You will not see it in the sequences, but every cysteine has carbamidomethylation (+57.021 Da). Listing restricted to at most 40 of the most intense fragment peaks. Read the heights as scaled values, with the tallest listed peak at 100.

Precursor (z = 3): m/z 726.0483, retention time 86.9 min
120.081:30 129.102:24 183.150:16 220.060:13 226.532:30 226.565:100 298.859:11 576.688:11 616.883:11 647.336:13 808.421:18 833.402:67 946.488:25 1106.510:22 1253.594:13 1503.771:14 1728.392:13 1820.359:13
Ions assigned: F immonium (120.081); y5+ (647.336); y7+ (833.402); y8+ (946.488); y9+ (1106.510); y10+ (1253.594)
Best match: ALKEGLTPIFCIGETLEER - very likely
Modifications: only the fixed ones; Formula: C96H158N24O31S; Intensity explained: 38%; Bond coverage: 5 of 18

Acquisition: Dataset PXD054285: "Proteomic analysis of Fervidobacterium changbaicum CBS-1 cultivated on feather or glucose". The sample was prepared from Fervidobacterium changbaicum. Sample details: strain: CBS-1; genome: CP026721. Proteolysis was carried out with trypsin. MS instrument: Orbitrap Exploris 480.